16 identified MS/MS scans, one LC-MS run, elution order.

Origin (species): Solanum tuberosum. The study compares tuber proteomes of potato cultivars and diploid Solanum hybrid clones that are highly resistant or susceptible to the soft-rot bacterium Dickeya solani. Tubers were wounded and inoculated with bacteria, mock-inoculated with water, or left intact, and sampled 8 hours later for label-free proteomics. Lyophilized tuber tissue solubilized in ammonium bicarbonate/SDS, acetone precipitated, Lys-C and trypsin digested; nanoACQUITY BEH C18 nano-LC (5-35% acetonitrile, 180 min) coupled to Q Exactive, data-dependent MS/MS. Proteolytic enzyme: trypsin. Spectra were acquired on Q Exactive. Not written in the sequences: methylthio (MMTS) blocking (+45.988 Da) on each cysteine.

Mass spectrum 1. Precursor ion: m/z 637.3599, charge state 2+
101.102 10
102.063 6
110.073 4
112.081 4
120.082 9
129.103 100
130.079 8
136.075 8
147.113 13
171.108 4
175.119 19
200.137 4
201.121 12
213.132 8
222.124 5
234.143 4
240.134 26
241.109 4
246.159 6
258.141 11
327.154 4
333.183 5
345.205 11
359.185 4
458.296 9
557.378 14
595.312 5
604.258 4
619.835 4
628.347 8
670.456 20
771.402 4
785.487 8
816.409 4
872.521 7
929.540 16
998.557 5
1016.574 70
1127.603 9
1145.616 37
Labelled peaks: 175.119: y1 +R | 246.159: y2 +A | 557.378: y5 +VIV | 670.456: y6 +I | 785.487: y7 +D | 872.521: y8 +S | 929.540: y9 +G | 1016.574: y10 +S | 1145.616: y11 +E | 604.258: b6 | 816.409: b8 +IV | 998.557: y10-H2O | 1127.603: y11-H2O | 240.134: b2-H2O
Best hit: KESGSDIVIVAR
Confidence: near certain
Formula: C54H96N16O19
Precursor error: +1.2 ppm

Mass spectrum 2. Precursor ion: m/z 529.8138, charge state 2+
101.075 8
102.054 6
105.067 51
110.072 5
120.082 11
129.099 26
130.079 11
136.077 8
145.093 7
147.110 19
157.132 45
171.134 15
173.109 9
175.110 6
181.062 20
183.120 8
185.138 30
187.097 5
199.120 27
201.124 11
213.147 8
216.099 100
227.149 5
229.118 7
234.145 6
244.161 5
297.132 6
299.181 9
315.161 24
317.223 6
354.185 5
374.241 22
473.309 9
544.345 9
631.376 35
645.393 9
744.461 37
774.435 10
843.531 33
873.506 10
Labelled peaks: 147.110: y1 +K | 317.223: y3 +GI | 374.241: y4 +G | 473.309: y5 +V | 544.345: y6 +A | 631.376: y7 +S | 744.461: y8 +L | 843.531: y9 +V | 216.099: b2 +SQ | 201.124: int LS
Best hit: SQVLSAVGGIK
Confidence: near certain
Formula: C46H83N13O15
Precursor error: -0.1 ppm

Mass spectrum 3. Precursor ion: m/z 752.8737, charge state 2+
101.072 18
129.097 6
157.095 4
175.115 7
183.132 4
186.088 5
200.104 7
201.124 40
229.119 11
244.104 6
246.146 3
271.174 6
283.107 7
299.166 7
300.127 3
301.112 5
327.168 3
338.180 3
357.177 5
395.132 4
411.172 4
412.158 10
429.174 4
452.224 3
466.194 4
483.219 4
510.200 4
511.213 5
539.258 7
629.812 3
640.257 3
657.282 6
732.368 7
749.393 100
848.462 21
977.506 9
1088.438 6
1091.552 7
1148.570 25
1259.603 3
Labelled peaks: 338.180: y2 +YR | 452.224: y3 +N | 539.258: y4 +S | 749.393: y6 +PL | 848.462: y7 +V | 977.506: y8 +E | 1091.552: y9 +N | 1148.570: y10 +G | 229.119: b2 +DI | 357.177: b3 +Q | 657.282: b6 +GNE | 732.368: y6-NH3 | 1259.603: y11-NH3 | 629.812: y11-H2O^2+ | 511.213: b5-NH3 | 640.257: b6-NH3 | 201.124: a2 | 186.088: int QG | 301.112: int GNE | 429.174: int QGNE | 101.072: imm(Q)
Best hit: DIQGNEVPLSNYR
Confidence: near certain
Formula: C64H101N19O23
Precursor error: +0.7 ppm
Organism: Solanum tuberosum

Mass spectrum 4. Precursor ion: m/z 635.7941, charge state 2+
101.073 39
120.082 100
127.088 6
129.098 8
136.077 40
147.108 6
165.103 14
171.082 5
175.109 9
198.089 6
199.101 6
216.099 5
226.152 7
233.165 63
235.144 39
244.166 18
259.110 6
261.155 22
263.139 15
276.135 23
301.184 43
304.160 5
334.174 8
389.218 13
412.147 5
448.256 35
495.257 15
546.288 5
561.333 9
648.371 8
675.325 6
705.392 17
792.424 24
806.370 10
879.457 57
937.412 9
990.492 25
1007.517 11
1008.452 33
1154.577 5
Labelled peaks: 304.160: y2 +ER | 546.288: y4 +LE | 675.325: y5 +E | 806.370: y6 +M | 937.412: y7 +M | 1008.452: y8 +A | 263.139: b2 +YV | 334.174: b3 +A | 235.144: a2 | 136.077: imm(Y)
Best hit: YVAMMELEER
Confidence: near certain
Formula: C54H87N13O18S2
Precursor error: +0.2 ppm
Further peaks fit a co-eluting peptide: IFQSSGSIFGPK [z=2] - 244.166: y2 | 389.218: b3 | 448.256: y4 | 648.371: y6 | 705.392: y7 | 792.424: y8 | 879.457: y9 | 1007.517: y10 | 1154.577: y11

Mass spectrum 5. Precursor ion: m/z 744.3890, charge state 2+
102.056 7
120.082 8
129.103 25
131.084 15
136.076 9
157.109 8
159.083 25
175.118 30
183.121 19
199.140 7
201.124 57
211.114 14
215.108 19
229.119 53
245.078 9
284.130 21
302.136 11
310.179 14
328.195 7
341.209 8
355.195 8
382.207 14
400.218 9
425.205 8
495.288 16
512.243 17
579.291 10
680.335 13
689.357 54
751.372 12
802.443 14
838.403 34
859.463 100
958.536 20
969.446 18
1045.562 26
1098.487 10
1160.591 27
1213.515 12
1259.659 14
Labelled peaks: 175.118: y1 +R | 689.357: y6 | 802.443: y7 +I | 859.463: y8 +G | 958.536: y9 +V | 1045.562: y10 +S | 1160.591: y11 +D | 1259.659: y12 +V | 229.119: b2 +EV | 157.109: y1-H2O | 310.179: b3-H2O | 425.205: b4-H2O | 102.056: a1 | 201.124: a2 | 302.136: int VDS
Best hit: EVVDSVGIGNLTER
Confidence: near certain
Formula: C62H106N18O24
Precursor error: +0.5 ppm
Further peaks fit a co-eluting peptide: SALDEMSATGAFER [z=2] - 579.291: y5 | 680.335: y6 | 751.372: y7 | 838.403: y8 | 969.446: y9 | 1098.487: y10 | 1213.515: y11

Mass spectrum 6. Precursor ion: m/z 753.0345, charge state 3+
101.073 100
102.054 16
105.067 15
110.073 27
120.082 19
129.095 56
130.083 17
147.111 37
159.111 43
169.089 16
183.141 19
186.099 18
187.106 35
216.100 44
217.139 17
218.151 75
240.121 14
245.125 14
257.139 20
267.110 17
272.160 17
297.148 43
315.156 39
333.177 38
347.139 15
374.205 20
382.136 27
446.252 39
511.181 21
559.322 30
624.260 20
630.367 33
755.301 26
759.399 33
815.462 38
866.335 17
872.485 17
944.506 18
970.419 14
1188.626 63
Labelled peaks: 147.111: y1 +K | 218.151: y2 +A | 333.177: y3 +D | 815.462: y8 | 944.506: y9 +E | 1188.626: y11 +PF | 187.106: b2 +VS | 159.111: a2 | 347.139: int SQM | 382.136: int EDH | 511.181: int EDHE | 102.054: imm(E) | 110.073: imm(H) | 120.082: imm(F)
Best hit: VSQMIEDHEPFEGQALLDAK
Confidence: very likely
Formula: C98H153N25O34S
Precursor error: +3.7 ppm

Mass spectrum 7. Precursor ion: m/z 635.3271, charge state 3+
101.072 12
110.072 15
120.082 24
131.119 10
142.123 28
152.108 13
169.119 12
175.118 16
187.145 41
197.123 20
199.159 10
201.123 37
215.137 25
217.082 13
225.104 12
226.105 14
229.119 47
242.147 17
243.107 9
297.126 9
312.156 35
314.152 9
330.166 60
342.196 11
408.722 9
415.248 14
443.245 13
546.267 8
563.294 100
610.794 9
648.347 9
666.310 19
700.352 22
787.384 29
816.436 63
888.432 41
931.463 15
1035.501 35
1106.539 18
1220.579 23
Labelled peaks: 175.118: y1 +R | 563.294: y4 +PQY | 700.352: y5 +H | 787.384: y6 +S | 888.432: y7 +T | 1035.501: y8 +F | 1106.539: y9 +A | 1220.579: y10 +N | 610.794: y10^2+ | 215.137: b2 +LT | 330.166: b3 +D | 443.245: b4 +L | 546.267: y4-NH3 | 666.310: y11-NH3^2+ | 312.156: b3-H2O | 187.145: a2 | 201.123: int DL-CO | 217.082: int TD | 229.119: int DL | 243.107: int QN | 101.072: imm(Q) | 110.072: imm(H) | 120.082: imm(F)
Best hit: LTDLLQNAFTSHPQYR
Confidence: near certain
Formula: C85H130N24O26
Precursor error: +0.3 ppm

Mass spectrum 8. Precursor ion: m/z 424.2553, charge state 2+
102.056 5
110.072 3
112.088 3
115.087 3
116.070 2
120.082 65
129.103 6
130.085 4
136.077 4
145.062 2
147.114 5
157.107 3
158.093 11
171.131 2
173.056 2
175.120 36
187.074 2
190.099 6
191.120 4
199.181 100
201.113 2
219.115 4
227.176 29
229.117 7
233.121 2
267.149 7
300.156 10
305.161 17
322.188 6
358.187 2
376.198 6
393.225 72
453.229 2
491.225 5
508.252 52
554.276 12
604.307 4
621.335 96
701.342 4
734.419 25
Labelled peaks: 175.120: y1 +R | 322.188: y2 +F | 393.225: y3 +A | 508.252: y4 +D | 621.335: y5 +I | 734.419: y6 +L | 227.176: b2 +LL | 157.107: y1-H2O | 158.093: y1-NH3 | 305.161: y2-NH3 | 376.198: y3-NH3 | 491.225: y4-NH3 | 604.307: y5-NH3 | 199.181: a2 | 191.120: int AF-CO | 219.115: int AF | 229.117: int ID | 300.156: int IDA | 112.088: imm(R-NH3) | 120.082: imm(F)
Best hit: LLIDAFR
Confidence: near certain
Formula: C40H66N10O10
Precursor error: -0.3 ppm

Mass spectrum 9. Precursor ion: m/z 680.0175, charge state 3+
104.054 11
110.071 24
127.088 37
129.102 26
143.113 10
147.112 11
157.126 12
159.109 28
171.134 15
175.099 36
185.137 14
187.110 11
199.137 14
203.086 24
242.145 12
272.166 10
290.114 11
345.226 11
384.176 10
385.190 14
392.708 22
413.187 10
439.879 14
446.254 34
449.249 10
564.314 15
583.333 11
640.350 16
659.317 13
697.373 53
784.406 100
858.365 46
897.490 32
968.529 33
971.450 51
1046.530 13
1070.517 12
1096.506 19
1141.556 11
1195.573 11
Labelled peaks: 345.226: y3 +LGR | 583.333: y5 +HT | 640.350: y6 +G | 697.373: y7 +G | 784.406: y8 +S | 392.708: y8^2+ | 897.490: y9 +L | 449.249: y9^2+ | 968.529: y10 +A | 413.187: b4 | 858.365: b8 | 971.450: b9 +I | 1070.517: b10 +V | 1141.556: b11 +A | 385.190: a4 | 104.054: imm(M) | 110.071: imm(H)
Best hit: (-17.03)-QMGLSDKDIVALSGGHTLGR
Confidence: near certain
Formula: C86H144N26O29S
Precursor error: -0.3 ppm
Organism: Solanum tuberosum

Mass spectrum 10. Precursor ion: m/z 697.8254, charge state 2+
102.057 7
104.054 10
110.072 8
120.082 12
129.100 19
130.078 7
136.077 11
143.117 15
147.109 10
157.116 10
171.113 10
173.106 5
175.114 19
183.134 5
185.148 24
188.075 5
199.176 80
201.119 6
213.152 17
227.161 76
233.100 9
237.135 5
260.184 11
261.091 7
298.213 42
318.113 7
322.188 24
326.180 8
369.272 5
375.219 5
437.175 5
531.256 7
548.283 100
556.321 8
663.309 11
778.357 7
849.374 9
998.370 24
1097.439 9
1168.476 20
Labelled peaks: 322.188: y2 +FR | 548.283: y4 +PE | 663.309: y5 +D | 849.374: y7 +AD | 998.370: y8 +C | 1097.439: y9 +V | 1168.476: y10 +A | 298.213: b3 +IIA | 531.256: y4-NH3 | 120.082: imm(F)
Best hit: IIAVCADDPEFR
Confidence: near certain
Formula: C60H95N15O19S2
Precursor error: -0.5 ppm

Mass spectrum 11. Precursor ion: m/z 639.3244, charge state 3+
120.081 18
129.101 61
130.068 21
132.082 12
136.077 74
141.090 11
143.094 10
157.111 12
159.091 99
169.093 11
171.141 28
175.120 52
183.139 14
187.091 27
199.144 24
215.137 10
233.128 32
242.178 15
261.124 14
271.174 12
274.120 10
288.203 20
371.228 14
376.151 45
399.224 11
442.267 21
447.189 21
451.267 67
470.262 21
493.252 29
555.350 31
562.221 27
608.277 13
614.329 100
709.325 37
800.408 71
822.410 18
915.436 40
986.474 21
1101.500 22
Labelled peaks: 175.120: y1 +R | 288.203: y2 +I | 451.267: y3 +Y | 614.329: y4 +Y | 800.408: y5 +W | 915.436: y6 +D | 986.474: y7 +A | 1101.500: y8 +D | 371.228: b3 +LKE | 555.350: b5 +LA | 271.174: y2-NH3 | 233.128: int PY-CO | 261.124: int PY | 376.151: int PYD | 442.267: int KELA | 447.189: int APYD | 136.077: imm(Y) | 159.091: imm(W)
Best hit: LKELAPYDADWYYIR
Confidence: near certain
Formula: C92H130N20O25
Precursor error: -0.1 ppm
Organism: Solanum tuberosum

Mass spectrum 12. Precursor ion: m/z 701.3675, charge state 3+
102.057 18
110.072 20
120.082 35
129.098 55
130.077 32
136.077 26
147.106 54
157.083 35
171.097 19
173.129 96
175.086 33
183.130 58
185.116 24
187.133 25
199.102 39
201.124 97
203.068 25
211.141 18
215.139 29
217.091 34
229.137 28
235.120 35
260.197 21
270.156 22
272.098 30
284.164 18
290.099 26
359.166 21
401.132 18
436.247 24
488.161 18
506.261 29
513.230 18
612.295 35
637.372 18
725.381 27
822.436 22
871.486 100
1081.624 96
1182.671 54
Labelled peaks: 260.197: y2 +IK | 637.372: y5 +MFV | 871.486: y7 +PH | 436.247: y7^2+ | 1081.624: y9 +PL | 1182.671: y10 +T | 201.124: b2 +IS | 173.129: a2 | 290.099: int SSD | 513.230: int PHMF | 612.295: int PHMFV | 725.381: int PHMFVI | 102.057: imm(E) | 110.072: imm(H) | 120.082: imm(F)
Best hit: ISSDSESTITPLPHMFVIK
Confidence: very likely
Formula: C94H152N22O30S
Precursor error: +2.0 ppm

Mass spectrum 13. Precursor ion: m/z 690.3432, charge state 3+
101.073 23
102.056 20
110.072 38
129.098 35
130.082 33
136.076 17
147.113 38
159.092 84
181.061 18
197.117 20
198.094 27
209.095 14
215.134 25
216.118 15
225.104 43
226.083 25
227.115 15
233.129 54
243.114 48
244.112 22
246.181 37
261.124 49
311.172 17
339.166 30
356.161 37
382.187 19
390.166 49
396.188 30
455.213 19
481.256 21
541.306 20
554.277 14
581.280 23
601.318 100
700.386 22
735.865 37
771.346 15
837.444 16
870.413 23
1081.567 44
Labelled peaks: 147.113: y1 +K | 246.181: y2 +V | 601.318: y5 +PEE | 700.386: y6 +V | 837.444: y7 +H | 1081.567: y9 +PF | 735.865: y12^2+ +PYE | 226.083: b2-NH3 | 339.166: b3-NH3 | 396.188: b4-NH3 | 581.280: b5-H2O | 101.073: a1 | 233.129: int PY-CO | 261.124: int PY | 382.187: int PFH | 390.166: int PYE | 455.213: int VPEE | 481.256: int PFHV | 771.346: int PYEPFH | 102.056: imm(E) | 110.072: imm(H) | 136.076: imm(Y) | 159.092: imm(W)
Best hit: QNLGWPYEPFHVPEEVK
Confidence: very likely
Formula: C98H137N23O27
Precursor error: +1.1 ppm

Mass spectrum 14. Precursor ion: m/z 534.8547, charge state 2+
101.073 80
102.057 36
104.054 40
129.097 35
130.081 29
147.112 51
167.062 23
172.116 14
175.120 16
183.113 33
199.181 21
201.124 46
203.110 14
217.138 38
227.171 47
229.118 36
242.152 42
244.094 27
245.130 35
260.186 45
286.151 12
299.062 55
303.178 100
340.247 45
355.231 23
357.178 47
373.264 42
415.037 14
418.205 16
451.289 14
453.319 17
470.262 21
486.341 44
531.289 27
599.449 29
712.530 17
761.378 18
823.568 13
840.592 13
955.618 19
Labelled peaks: 147.112: y1 +K | 599.449: y5 | 712.530: y6 +L | 840.592: y7 +Q | 955.618: y8 +D | 229.118: b2 +LD | 357.178: b3 +Q | 470.262: b4 +L | 823.568: y7-NH3 | 201.124: a2 | 355.231: int QLL
Best hit: LDQLLLLLK
Confidence: near certain
Formula: C51H93N11O13
Precursor error: -0.5 ppm

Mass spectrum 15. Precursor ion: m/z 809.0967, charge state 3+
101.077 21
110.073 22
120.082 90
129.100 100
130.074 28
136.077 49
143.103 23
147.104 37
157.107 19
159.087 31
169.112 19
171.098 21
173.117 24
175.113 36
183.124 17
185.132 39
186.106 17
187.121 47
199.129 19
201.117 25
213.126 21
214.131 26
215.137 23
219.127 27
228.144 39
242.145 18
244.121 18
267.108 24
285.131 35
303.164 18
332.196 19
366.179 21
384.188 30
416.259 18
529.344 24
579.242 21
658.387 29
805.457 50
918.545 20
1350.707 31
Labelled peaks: 416.259: y3 +LQR | 529.344: y4 +I | 658.387: y5 +E | 805.457: y6 +F | 918.545: y7 +L | 1350.707: y11 | 157.107: y1-H2O | 384.188: b5-H2O | 332.196: int IAF | 120.082: imm(F) | 136.077: imm(Y)
Best hit: GGSTVIAFVKDPDGYLFEILQR
Confidence: very likely
Formula: C112H173N27O33
Precursor error: -0.3 ppm

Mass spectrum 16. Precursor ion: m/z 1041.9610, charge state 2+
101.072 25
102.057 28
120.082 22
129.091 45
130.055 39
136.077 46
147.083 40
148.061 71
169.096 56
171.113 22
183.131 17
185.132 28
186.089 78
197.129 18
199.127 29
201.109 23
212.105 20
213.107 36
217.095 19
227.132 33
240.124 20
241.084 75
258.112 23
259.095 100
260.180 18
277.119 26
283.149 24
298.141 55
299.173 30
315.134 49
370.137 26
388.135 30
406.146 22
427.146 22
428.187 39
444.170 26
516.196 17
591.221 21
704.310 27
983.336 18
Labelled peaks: 148.061: y1 +E | 406.146: y3 +EE | 591.221: y5 +GQ | 704.310: y6 +L | 983.336: b9 | 259.095: y2-H2O | 388.135: y3-H2O | 516.196: y4-H2O | 299.173: int LGQ | 444.170: int GQEE | 101.072: imm(Q) | 136.077: imm(Y)
Best hit: DTGGDYENMLVALLGQEEE
Confidence: very likely
Formula: C87H135N21O36S
Precursor error: -1.2 ppm